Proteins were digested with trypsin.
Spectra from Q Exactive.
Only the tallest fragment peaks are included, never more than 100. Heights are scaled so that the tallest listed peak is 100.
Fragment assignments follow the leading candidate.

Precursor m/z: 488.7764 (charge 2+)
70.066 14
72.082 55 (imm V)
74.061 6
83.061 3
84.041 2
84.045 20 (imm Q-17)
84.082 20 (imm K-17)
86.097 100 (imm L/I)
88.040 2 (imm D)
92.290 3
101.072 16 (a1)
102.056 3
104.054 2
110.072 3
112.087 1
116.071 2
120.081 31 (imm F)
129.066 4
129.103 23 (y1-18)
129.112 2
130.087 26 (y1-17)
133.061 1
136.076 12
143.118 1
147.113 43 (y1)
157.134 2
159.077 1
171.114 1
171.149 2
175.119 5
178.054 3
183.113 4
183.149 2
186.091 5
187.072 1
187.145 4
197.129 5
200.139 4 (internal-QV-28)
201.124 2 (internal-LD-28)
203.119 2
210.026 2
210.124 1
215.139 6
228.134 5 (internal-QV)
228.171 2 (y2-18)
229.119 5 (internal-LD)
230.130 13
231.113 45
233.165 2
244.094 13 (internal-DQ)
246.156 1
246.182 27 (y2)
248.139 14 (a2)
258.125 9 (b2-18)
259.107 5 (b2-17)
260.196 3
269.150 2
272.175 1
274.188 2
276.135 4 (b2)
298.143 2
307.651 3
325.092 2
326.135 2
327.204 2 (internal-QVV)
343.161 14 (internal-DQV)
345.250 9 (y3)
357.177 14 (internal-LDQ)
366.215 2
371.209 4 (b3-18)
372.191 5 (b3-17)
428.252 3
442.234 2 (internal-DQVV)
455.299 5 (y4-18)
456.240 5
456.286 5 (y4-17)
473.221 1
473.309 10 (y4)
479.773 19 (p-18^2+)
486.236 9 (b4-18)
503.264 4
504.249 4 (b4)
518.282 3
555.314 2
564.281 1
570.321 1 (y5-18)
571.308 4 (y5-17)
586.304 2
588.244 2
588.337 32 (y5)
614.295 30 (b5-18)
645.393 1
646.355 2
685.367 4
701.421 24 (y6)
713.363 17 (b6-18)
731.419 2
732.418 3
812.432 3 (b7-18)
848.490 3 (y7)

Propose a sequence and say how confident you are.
{"QFLDQVVK": "very high, 99%"}

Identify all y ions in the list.
y1, y2, y3, y4, y5, y6 and y7.

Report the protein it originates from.
Ribosomal RNA-processing protein 41 (FUG_LOCUS89448, A0A4E9E6S0, Gibberella zeae), residues 236 to 243.